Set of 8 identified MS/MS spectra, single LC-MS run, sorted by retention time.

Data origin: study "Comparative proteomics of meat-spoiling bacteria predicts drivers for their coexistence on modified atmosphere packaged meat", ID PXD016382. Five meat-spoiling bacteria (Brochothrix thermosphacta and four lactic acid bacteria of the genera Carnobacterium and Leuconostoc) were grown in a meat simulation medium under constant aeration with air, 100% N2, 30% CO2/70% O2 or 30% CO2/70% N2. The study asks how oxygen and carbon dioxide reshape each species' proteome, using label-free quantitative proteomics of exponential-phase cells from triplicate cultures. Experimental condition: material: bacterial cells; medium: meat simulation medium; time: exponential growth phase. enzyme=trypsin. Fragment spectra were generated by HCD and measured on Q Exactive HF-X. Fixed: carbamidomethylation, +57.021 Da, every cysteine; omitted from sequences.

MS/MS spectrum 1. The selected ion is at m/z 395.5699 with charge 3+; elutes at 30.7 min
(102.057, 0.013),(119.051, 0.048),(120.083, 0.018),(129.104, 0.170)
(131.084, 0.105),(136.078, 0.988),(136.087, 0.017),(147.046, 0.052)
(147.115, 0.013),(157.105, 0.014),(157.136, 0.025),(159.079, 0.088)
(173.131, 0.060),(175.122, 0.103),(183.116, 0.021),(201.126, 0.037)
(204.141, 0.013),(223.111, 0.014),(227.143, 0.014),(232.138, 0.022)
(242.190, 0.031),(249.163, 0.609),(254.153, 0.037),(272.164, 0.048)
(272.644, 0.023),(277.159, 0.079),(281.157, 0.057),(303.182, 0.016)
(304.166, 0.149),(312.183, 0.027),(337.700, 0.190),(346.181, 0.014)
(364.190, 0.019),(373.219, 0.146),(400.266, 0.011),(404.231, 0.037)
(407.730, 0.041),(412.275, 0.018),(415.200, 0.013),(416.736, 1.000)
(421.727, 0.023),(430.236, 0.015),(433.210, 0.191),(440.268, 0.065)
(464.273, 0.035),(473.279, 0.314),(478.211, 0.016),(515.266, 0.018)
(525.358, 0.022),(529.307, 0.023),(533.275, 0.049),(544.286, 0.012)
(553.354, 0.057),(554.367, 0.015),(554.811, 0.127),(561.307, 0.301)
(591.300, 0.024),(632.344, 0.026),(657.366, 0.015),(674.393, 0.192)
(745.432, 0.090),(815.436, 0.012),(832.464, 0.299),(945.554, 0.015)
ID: RSPVIVETGAR
Match confidence: good, 90%
Could also be: none found
Modified residues: none | Theoretical neutral mass: 1183.6673 Da | Mass error: +17.3 ppm | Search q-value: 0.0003
Peaks accounted for:
(102.057, 0.013) immonium E,(119.051, 0.048) unknown,(120.083, 0.018) unknown,(129.104, 0.170) unknown
(131.084, 0.105) unknown,(136.078, 0.988) unknown,(136.087, 0.017) unknown,(147.046, 0.052) unknown
(147.115, 0.013) unknown,(157.105, 0.014) unknown,(157.136, 0.025) unknown,(159.079, 0.088) unknown
(173.131, 0.060) unknown,(175.122, 0.103) y1,(183.116, 0.021) unknown,(201.126, 0.037) unknown
(204.141, 0.013) unknown,(223.111, 0.014) unknown,(227.143, 0.014) unknown,(232.138, 0.022) unknown
(242.190, 0.031) unknown,(249.163, 0.609) unknown,(254.153, 0.037) unknown,(272.164, 0.048) unknown
(272.644, 0.023) unknown,(277.159, 0.079) unknown,(281.157, 0.057) unknown,(303.182, 0.016) y3
(304.166, 0.149) unknown,(312.183, 0.027) unknown,(337.700, 0.190) unknown,(346.181, 0.014) unknown
(364.190, 0.019) unknown,(373.219, 0.146) y7++,(400.266, 0.011) unknown,(404.231, 0.037) y4
(407.730, 0.041) unknown,(412.275, 0.018) a4,(415.200, 0.013) unknown,(416.736, 1.000) unknown
(421.727, 0.023) unknown,(430.236, 0.015) unknown,(433.210, 0.191) unknown,(440.268, 0.065) b4
(464.273, 0.035) unknown,(473.279, 0.314) unknown,(478.211, 0.016) unknown,(515.266, 0.018) y5-H2O
(525.358, 0.022) a5,(529.307, 0.023) unknown,(533.275, 0.049) y5,(544.286, 0.012) unknown
(553.354, 0.057) b5,(554.367, 0.015) unknown,(554.811, 0.127) unknown,(561.307, 0.301) unknown
(591.300, 0.024) unknown,(632.344, 0.026) y6,(657.366, 0.015) unknown,(674.393, 0.192) unknown
(745.432, 0.090) y7,(815.436, 0.012) unknown,(832.464, 0.299) unknown,(945.554, 0.015) unknown

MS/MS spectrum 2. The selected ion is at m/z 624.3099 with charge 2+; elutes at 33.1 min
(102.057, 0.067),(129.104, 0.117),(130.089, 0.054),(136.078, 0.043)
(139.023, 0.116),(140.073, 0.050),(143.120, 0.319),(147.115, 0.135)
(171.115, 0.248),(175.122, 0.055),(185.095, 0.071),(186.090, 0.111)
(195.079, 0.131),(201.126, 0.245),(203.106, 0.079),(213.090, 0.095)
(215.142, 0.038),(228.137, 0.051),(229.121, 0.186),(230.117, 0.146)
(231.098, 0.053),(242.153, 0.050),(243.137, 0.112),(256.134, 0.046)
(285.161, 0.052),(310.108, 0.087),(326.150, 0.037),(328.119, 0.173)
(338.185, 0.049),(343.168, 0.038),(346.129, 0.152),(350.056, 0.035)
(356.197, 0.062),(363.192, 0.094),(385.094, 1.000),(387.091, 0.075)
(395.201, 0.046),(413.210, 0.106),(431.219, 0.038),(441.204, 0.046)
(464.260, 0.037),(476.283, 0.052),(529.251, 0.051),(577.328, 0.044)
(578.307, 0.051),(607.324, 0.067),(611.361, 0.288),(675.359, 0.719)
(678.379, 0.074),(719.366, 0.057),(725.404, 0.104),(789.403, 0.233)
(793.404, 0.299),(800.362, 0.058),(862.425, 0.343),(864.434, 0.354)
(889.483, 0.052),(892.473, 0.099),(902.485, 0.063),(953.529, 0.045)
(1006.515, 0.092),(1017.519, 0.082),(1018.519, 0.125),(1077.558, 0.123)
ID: ETDLNPNM(ox)GIK
Match confidence: firm, 99%
Could also be: none found
Modified residues: oxidation on M8 | Theoretical neutral mass: 1246.5864 Da | Mass error: +15.1 ppm | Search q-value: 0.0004
Peaks accounted for:
(102.057, 0.067) a1,(129.104, 0.117) y1-H2O,(130.089, 0.054) y1-NH3,(136.078, 0.043) unknown
(139.023, 0.116) unknown,(140.073, 0.050) unknown,(143.120, 0.319) unknown,(147.115, 0.135) y1
(171.115, 0.248) unknown,(175.122, 0.055) unknown,(185.095, 0.071) unknown,(186.090, 0.111) unknown
(195.079, 0.131) unknown,(201.126, 0.245) unknown,(203.106, 0.079) a2,(213.090, 0.095) b2-H2O
(215.142, 0.038) unknown,(228.137, 0.051) unknown,(229.121, 0.186) unknown,(230.117, 0.146) unknown
(231.098, 0.053) b2,(242.153, 0.050) unknown,(243.137, 0.112) unknown,(256.134, 0.046) unknown
(285.161, 0.052) unknown,(310.108, 0.087) unknown,(326.150, 0.037) int NPN,(328.119, 0.173) b3-H2O
(338.185, 0.049) y6++,(343.168, 0.038) int DLN,(346.129, 0.152) b3,(350.056, 0.035) unknown
(356.197, 0.062) unknown,(363.192, 0.094) unknown,(385.094, 1.000) unknown,(387.091, 0.075) unknown
(395.201, 0.046) y7++,(413.210, 0.106) unknown,(431.219, 0.038) unknown,(441.204, 0.046) b4-H2O
(464.260, 0.037) y4,(476.283, 0.052) unknown,(529.251, 0.051) int PNM(ox)GI,(577.328, 0.044) unknown
(578.307, 0.051) y5,(607.324, 0.067) unknown,(611.361, 0.288) y6-CH4SO,(675.359, 0.719) y6
(678.379, 0.074) unknown,(719.366, 0.057) unknown,(725.404, 0.104) y7-CH4SO,(789.403, 0.233) y7
(793.404, 0.299) unknown,(800.362, 0.058) unknown,(862.425, 0.343) unknown,(864.434, 0.354) unknown
(889.483, 0.052) unknown,(892.473, 0.099) unknown,(902.485, 0.063) y8,(953.529, 0.045) unknown
(1006.515, 0.092) unknown,(1017.519, 0.082) y9,(1018.519, 0.125) unknown,(1077.558, 0.123) unknown
Looks chimeric with: AVANVNTTISEK (2+, m/z 623.85): b2 171.115, b3 242.153, b4 356.197, y3 363.192, y5 577.328, y6 678.379

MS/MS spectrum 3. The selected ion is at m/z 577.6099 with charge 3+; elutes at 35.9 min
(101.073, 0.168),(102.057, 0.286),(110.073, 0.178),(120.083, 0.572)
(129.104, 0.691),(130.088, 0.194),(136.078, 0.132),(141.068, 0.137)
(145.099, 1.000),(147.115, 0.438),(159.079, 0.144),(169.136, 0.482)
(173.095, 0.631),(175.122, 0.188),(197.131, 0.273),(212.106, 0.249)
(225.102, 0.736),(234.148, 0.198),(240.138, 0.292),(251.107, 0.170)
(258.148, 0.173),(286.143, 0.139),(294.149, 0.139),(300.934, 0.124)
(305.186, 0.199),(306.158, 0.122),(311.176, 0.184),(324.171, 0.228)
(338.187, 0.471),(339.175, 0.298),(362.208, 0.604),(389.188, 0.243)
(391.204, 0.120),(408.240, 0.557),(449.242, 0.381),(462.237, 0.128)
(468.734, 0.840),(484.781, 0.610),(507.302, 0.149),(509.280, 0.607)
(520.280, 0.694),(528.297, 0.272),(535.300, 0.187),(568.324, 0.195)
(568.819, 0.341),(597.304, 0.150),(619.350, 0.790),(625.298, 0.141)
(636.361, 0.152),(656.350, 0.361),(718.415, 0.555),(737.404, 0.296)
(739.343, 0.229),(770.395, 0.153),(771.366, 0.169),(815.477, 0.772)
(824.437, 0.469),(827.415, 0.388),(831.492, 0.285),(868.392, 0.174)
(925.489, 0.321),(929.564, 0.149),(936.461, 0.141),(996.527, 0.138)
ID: TAEKEESEGNFFGGTK
Match confidence: firm, 99%
Could also be: none found
Modified residues: none | Theoretical neutral mass: 1729.7795 Da | Mass error: +16.4 ppm | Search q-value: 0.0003
Peaks accounted for:
(101.073, 0.168) unknown,(102.057, 0.286) immonium E,(110.073, 0.178) unknown,(120.083, 0.572) immonium F
(129.104, 0.691) y1-H2O,(130.088, 0.194) y1-NH3,(136.078, 0.132) unknown,(141.068, 0.137) unknown
(145.099, 1.000) a2,(147.115, 0.438) y1,(159.079, 0.144) unknown,(169.136, 0.482) unknown
(173.095, 0.631) b2,(175.122, 0.188) unknown,(197.131, 0.273) unknown,(212.106, 0.249) unknown
(225.102, 0.736) unknown,(234.148, 0.198) unknown,(240.138, 0.292) unknown,(251.107, 0.170) unknown
(258.148, 0.173) unknown,(286.143, 0.139) unknown,(294.149, 0.139) unknown,(300.934, 0.124) unknown
(305.186, 0.199) y3,(306.158, 0.122) unknown,(311.176, 0.184) unknown,(324.171, 0.228) unknown
(338.187, 0.471) unknown,(339.175, 0.298) unknown,(362.208, 0.604) y4,(389.188, 0.243) unknown
(391.204, 0.120) unknown,(408.240, 0.557) unknown,(449.242, 0.381) unknown,(462.237, 0.128) unknown
(468.734, 0.840) unknown,(484.781, 0.610) unknown,(507.302, 0.149) unknown,(509.280, 0.607) y5
(520.280, 0.694) unknown,(528.297, 0.272) unknown,(535.300, 0.187) unknown,(568.324, 0.195) unknown
(568.819, 0.341) unknown,(597.304, 0.150) unknown,(619.350, 0.790) unknown,(625.298, 0.141) unknown
(636.361, 0.152) unknown,(656.350, 0.361) y6,(718.415, 0.555) unknown,(737.404, 0.296) unknown
(739.343, 0.229) unknown,(770.395, 0.153) y7,(771.366, 0.169) unknown,(815.477, 0.772) unknown
(824.437, 0.469) unknown,(827.415, 0.388) y8,(831.492, 0.285) unknown,(868.392, 0.174) unknown
(925.489, 0.321) unknown,(929.564, 0.149) unknown,(936.461, 0.141) unknown,(996.527, 0.138) unknown
Looks chimeric with: GTATSTNSFIR (2+, m/z 577.80): b2 159.079, y1 175.122, y6 737.404, y7 824.437, y8 925.489, y9 996.527

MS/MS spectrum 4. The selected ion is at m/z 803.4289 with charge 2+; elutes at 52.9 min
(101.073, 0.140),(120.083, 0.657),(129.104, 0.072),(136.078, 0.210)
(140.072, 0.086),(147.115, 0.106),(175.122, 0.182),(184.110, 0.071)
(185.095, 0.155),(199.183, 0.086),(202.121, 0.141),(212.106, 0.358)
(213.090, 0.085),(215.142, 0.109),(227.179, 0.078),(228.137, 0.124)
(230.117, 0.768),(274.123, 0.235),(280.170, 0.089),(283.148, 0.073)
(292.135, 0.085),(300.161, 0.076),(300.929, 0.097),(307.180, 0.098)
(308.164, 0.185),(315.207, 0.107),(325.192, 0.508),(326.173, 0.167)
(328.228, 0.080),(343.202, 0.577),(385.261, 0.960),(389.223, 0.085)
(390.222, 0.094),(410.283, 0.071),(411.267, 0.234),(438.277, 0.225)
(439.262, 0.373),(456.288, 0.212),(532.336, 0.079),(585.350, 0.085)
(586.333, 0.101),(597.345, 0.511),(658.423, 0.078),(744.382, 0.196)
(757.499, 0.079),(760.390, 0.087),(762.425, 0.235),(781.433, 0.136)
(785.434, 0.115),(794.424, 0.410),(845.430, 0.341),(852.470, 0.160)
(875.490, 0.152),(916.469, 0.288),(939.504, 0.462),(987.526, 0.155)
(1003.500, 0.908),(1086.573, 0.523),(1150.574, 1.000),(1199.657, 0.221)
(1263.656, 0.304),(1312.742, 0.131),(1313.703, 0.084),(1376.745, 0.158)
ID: QTLLFSATM(ox)PDPIR
Match confidence: firm, 99%
Could also be: none found
Modified residues: oxidation on M9 | Theoretical neutral mass: 1604.8232 Da | Mass error: +12.5 ppm | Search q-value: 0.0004
Peaks accounted for:
(101.073, 0.140) a1,(120.083, 0.657) immonium F,(129.104, 0.072) unknown,(136.078, 0.210) unknown
(140.072, 0.086) unknown,(147.115, 0.106) unknown,(175.122, 0.182) y1,(184.110, 0.071) unknown
(185.095, 0.155) unknown,(199.183, 0.086) int LL-CO,(202.121, 0.141) a2,(212.106, 0.358) b2-H2O
(213.090, 0.085) b2-NH3,(215.142, 0.109) int TL,(227.179, 0.078) int LL,(228.137, 0.124) unknown
(230.117, 0.768) b2,(274.123, 0.235) unknown,(280.170, 0.089) unknown,(283.148, 0.073) unknown
(292.135, 0.085) unknown,(300.161, 0.076) unknown,(300.929, 0.097) unknown,(307.180, 0.098) unknown
(308.164, 0.185) unknown,(315.207, 0.107) a3,(325.192, 0.508) b3-H2O,(326.173, 0.167) b3-NH3
(328.228, 0.080) int TLL,(343.202, 0.577) b3,(385.261, 0.960) y3,(389.223, 0.085) unknown
(390.222, 0.094) unknown,(410.283, 0.071) unknown,(411.267, 0.234) unknown,(438.277, 0.225) b4-H2O
(439.262, 0.373) b4-NH3,(456.288, 0.212) b4,(532.336, 0.079) unknown,(585.350, 0.085) b5-H2O
(586.333, 0.101) b5-NH3,(597.345, 0.511) y5,(658.423, 0.078) unknown,(744.382, 0.196) y6
(757.499, 0.079) unknown,(760.390, 0.087) unknown,(762.425, 0.235) unknown,(781.433, 0.136) y7-CH4SO
(785.434, 0.115) unknown,(794.424, 0.410) p-H2O++,(845.430, 0.341) y7,(852.470, 0.160) y8-CH4SO
(875.490, 0.152) unknown,(916.469, 0.288) y8,(939.504, 0.462) y9-CH4SO,(987.526, 0.155) unknown
(1003.500, 0.908) y9,(1086.573, 0.523) y10-CH4SO,(1150.574, 1.000) y10,(1199.657, 0.221) y11-CH4SO
(1263.656, 0.304) y11,(1312.742, 0.131) y12-CH4SO,(1313.703, 0.084) unknown,(1376.745, 0.158) y12

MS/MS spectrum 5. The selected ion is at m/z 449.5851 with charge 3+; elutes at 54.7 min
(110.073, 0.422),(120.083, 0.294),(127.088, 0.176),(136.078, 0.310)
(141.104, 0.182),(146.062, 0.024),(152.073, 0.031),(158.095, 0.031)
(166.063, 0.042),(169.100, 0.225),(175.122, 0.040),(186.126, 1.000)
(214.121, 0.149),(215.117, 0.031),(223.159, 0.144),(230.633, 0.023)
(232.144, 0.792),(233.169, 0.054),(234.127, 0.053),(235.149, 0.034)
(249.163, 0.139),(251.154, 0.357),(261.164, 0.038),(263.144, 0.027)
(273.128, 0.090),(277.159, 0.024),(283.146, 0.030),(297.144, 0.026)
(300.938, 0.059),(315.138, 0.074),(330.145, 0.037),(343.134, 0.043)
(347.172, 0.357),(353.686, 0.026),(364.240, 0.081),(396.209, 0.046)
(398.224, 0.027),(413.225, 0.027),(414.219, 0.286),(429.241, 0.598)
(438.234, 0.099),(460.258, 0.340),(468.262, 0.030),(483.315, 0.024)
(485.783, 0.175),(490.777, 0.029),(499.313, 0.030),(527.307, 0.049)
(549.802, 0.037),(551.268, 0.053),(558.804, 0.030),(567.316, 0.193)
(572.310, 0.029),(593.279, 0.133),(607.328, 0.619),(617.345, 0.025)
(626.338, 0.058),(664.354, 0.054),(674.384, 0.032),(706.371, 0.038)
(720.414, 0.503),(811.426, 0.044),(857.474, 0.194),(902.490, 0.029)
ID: NVYLHLFLDGR
Match confidence: firm, 99%
Could also be: none found
Modified residues: none | Theoretical neutral mass: 1345.7143 Da | Mass error: +14.2 ppm | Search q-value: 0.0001
Peaks accounted for:
(110.073, 0.422) immonium H,(120.083, 0.294) immonium F,(127.088, 0.176) unknown,(136.078, 0.310) immonium Y
(141.104, 0.182) unknown,(146.062, 0.024) unknown,(152.073, 0.031) unknown,(158.095, 0.031) y1-NH3
(166.063, 0.042) unknown,(169.100, 0.225) unknown,(175.122, 0.040) y1,(186.126, 1.000) a2
(214.121, 0.149) b2,(215.117, 0.031) y2-NH3,(223.159, 0.144) int LH-CO,(230.633, 0.023) y4++
(232.144, 0.792) y2,(233.169, 0.054) int LF-CO,(234.127, 0.053) unknown,(235.149, 0.034) int VY-CO
(249.163, 0.139) int YL-CO,(251.154, 0.357) int LH,(261.164, 0.038) int LF,(263.144, 0.027) int VY
(273.128, 0.090) unknown,(277.159, 0.024) int YL,(283.146, 0.030) unknown,(297.144, 0.026) unknown
(300.938, 0.059) unknown,(315.138, 0.074) unknown,(330.145, 0.037) y3-NH3,(343.134, 0.043) unknown
(347.172, 0.357) y3,(353.686, 0.026) unknown,(364.240, 0.081) int LHL,(396.209, 0.046) unknown
(398.224, 0.027) int HLF,(413.225, 0.027) unknown,(414.219, 0.286) int YLH,(429.241, 0.598) y7++
(438.234, 0.099) unknown,(460.258, 0.340) y4,(468.262, 0.030) unknown,(483.315, 0.024) unknown
(485.783, 0.175) y8++,(490.777, 0.029) unknown,(499.313, 0.030) unknown,(527.307, 0.049) int YLHL
(549.802, 0.037) unknown,(551.268, 0.053) unknown,(558.804, 0.030) y9-NH3++,(567.316, 0.193) y9++
(572.310, 0.029) unknown,(593.279, 0.133) unknown,(607.328, 0.619) y5,(617.345, 0.025) unknown
(626.338, 0.058) unknown,(664.354, 0.054) unknown,(674.384, 0.032) unknown,(706.371, 0.038) unknown
(720.414, 0.503) y6,(811.426, 0.044) unknown,(857.474, 0.194) y7,(902.490, 0.029) unknown

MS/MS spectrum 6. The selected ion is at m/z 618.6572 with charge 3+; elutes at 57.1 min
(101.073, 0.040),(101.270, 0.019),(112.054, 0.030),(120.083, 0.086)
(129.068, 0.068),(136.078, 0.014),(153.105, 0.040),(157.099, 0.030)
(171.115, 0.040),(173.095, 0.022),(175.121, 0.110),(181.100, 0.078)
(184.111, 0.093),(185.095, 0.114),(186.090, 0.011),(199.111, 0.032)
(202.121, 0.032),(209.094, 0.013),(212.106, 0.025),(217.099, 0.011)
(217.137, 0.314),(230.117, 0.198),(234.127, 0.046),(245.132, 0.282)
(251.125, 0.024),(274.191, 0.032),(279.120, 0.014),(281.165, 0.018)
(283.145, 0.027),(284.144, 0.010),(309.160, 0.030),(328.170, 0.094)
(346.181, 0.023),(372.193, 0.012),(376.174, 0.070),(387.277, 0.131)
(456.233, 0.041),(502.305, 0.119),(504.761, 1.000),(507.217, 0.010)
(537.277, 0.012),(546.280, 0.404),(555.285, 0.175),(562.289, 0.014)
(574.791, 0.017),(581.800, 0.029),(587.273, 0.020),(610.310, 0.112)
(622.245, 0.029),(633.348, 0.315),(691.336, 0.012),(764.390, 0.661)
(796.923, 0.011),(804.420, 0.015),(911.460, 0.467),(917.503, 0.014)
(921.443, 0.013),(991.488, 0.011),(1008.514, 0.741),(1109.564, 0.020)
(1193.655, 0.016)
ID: NFGGDGIYLLLEGDKDK
Match confidence: good, 90%
Could also be: none found
Modified residues: none | Theoretical neutral mass: 1852.9207 Da | Mass error: +15.7 ppm | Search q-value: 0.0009
Peaks accounted for:
(101.073, 0.040) unknown,(101.270, 0.019) unknown,(112.054, 0.030) unknown,(120.083, 0.086) immonium F
(129.068, 0.068) unknown,(136.078, 0.014) immonium Y,(153.105, 0.040) unknown,(157.099, 0.030) unknown
(171.115, 0.040) unknown,(173.095, 0.022) unknown,(175.121, 0.110) unknown,(181.100, 0.078) unknown
(184.111, 0.093) unknown,(185.095, 0.114) unknown,(186.090, 0.011) unknown,(199.111, 0.032) unknown
(202.121, 0.032) unknown,(209.094, 0.013) unknown,(212.106, 0.025) unknown,(217.099, 0.011) unknown
(217.137, 0.314) unknown,(230.117, 0.198) unknown,(234.127, 0.046) a2,(245.132, 0.282) unknown
(251.125, 0.024) unknown,(274.191, 0.032) unknown,(279.120, 0.014) unknown,(281.165, 0.018) unknown
(283.145, 0.027) unknown,(284.144, 0.010) unknown,(309.160, 0.030) unknown,(328.170, 0.094) unknown
(346.181, 0.023) unknown,(372.193, 0.012) unknown,(376.174, 0.070) unknown,(387.277, 0.131) unknown
(456.233, 0.041) unknown,(502.305, 0.119) unknown,(504.761, 1.000) unknown,(507.217, 0.010) unknown
(537.277, 0.012) unknown,(546.280, 0.404) unknown,(555.285, 0.175) unknown,(562.289, 0.014) y5
(574.791, 0.017) unknown,(581.800, 0.029) unknown,(587.273, 0.020) unknown,(610.310, 0.112) unknown
(622.245, 0.029) unknown,(633.348, 0.315) unknown,(691.336, 0.012) y6,(764.390, 0.661) unknown
(796.923, 0.011) y15++,(804.420, 0.015) y7,(911.460, 0.467) unknown,(917.503, 0.014) y8
(921.443, 0.013) unknown,(991.488, 0.011) unknown,(1008.514, 0.741) unknown,(1109.564, 0.020) unknown
(1193.655, 0.016) y10

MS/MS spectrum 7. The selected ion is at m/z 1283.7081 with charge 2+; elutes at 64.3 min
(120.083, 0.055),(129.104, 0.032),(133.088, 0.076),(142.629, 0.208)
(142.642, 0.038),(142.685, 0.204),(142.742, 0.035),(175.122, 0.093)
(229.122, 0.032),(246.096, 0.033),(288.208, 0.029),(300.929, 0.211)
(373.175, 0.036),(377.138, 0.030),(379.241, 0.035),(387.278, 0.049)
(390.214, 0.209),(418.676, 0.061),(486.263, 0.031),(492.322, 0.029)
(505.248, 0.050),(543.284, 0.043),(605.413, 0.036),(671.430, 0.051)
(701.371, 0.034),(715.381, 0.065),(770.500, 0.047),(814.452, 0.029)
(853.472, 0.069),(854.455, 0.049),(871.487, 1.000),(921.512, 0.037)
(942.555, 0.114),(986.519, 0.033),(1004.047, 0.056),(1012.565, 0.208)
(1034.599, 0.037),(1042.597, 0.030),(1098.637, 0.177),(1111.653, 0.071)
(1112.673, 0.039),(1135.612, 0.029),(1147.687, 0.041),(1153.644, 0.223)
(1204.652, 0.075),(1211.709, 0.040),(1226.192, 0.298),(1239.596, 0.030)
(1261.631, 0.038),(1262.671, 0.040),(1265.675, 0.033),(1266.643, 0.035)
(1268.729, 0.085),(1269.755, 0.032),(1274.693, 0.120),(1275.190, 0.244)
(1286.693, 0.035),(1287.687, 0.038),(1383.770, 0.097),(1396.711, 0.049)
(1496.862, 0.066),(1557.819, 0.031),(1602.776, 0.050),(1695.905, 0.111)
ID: DLSNLPPALIISAQFDPLRDQSR
Match confidence: firm, 99%
Could also be: none found
Modified residues: none | Theoretical neutral mass: 2565.3551 Da | Mass error: +18.1 ppm | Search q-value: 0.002
Peaks accounted for:
(120.083, 0.055) immonium F,(129.104, 0.032) unknown,(133.088, 0.076) unknown,(142.629, 0.208) unknown
(142.642, 0.038) unknown,(142.685, 0.204) unknown,(142.742, 0.035) unknown,(175.122, 0.093) y1
(229.122, 0.032) b2,(246.096, 0.033) unknown,(288.208, 0.029) unknown,(300.929, 0.211) unknown
(373.175, 0.036) unknown,(377.138, 0.030) unknown,(379.241, 0.035) int LPPA,(387.278, 0.049) unknown
(390.214, 0.209) y3,(418.676, 0.061) unknown,(486.263, 0.031) unknown,(492.322, 0.029) int PPALI
(505.248, 0.050) y4,(543.284, 0.043) b5,(605.413, 0.036) int PPALII,(671.430, 0.051) unknown
(701.371, 0.034) unknown,(715.381, 0.065) unknown,(770.500, 0.047) unknown,(814.452, 0.029) y14-H2O++
(853.472, 0.069) y7-H2O,(854.455, 0.049) y7-NH3,(871.487, 1.000) y7,(921.512, 0.037) b9
(942.555, 0.114) unknown,(986.519, 0.033) y8,(1004.047, 0.056) y18-NH3++,(1012.565, 0.208) y18++
(1034.599, 0.037) b10,(1042.597, 0.030) unknown,(1098.637, 0.177) unknown,(1111.653, 0.071) unknown
(1112.673, 0.039) unknown,(1135.612, 0.029) unknown,(1147.687, 0.041) b11,(1153.644, 0.223) unknown
(1204.652, 0.075) unknown,(1211.709, 0.040) unknown,(1226.192, 0.298) y22++,(1239.596, 0.030) unknown
(1261.631, 0.038) y10,(1262.671, 0.040) unknown,(1265.675, 0.033) unknown,(1266.643, 0.035) unknown
(1268.729, 0.085) unknown,(1269.755, 0.032) unknown,(1274.693, 0.120) p-H2O++,(1275.190, 0.244) p-NH3++
(1286.693, 0.035) unknown,(1287.687, 0.038) unknown,(1383.770, 0.097) unknown,(1396.711, 0.049) unknown
(1496.862, 0.066) unknown,(1557.819, 0.031) unknown,(1602.776, 0.050) unknown,(1695.905, 0.111) b16

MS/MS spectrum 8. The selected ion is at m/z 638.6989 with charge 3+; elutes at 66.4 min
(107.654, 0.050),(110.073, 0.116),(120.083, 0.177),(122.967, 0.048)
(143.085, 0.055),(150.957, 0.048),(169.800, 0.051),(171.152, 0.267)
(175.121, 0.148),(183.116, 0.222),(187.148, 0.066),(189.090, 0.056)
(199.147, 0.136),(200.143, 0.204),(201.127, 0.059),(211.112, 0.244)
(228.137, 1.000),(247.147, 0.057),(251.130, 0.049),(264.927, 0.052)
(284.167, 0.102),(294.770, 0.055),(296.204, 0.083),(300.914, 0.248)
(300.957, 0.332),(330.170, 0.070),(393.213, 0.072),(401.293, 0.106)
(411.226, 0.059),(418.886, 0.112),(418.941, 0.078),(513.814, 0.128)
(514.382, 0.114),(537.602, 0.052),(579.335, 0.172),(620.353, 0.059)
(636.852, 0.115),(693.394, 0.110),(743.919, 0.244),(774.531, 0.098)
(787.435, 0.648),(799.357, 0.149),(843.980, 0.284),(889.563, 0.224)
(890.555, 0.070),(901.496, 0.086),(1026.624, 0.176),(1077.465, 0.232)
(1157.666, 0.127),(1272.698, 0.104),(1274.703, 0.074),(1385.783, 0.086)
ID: LNISTLDMHDFIILLR
Match confidence: firm, 99%
Could also be: none found
Modified residues: none | Theoretical neutral mass: 1913.0445 Da | Mass error: +15.9 ppm | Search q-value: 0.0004
Peaks accounted for:
(107.654, 0.050) unknown,(110.073, 0.116) immonium H,(120.083, 0.177) immonium F,(122.967, 0.048) unknown
(143.085, 0.055) unknown,(150.957, 0.048) unknown,(169.800, 0.051) unknown,(171.152, 0.267) unknown
(175.121, 0.148) y1,(183.116, 0.222) int IS-H2O,(187.148, 0.066) unknown,(189.090, 0.056) int ST
(199.147, 0.136) unknown,(200.143, 0.204) a2,(201.127, 0.059) int IS,(211.112, 0.244) b2-NH3
(228.137, 1.000) b2,(247.147, 0.057) unknown,(251.130, 0.049) unknown,(264.927, 0.052) unknown
(284.167, 0.102) unknown,(294.770, 0.055) unknown,(296.204, 0.083) unknown,(300.914, 0.248) unknown
(300.957, 0.332) unknown,(330.170, 0.070) int TLD,(393.213, 0.072) unknown,(401.293, 0.106) y3
(411.226, 0.059) b4-NH3,(418.886, 0.112) unknown,(418.941, 0.078) unknown,(513.814, 0.128) y8++
(514.382, 0.114) y4,(537.602, 0.052) unknown,(579.335, 0.172) y9++,(620.353, 0.059) unknown
(636.852, 0.115) y10++,(693.394, 0.110) y11++,(743.919, 0.244) y12++,(774.531, 0.098) y6
(787.435, 0.648) y13++,(799.357, 0.149) unknown,(843.980, 0.284) y14++,(889.563, 0.224) y7
(890.555, 0.070) unknown,(901.496, 0.086) unknown,(1026.624, 0.176) y8,(1077.465, 0.232) unknown
(1157.666, 0.127) y9,(1272.698, 0.104) y10,(1274.703, 0.074) unknown,(1385.783, 0.086) y11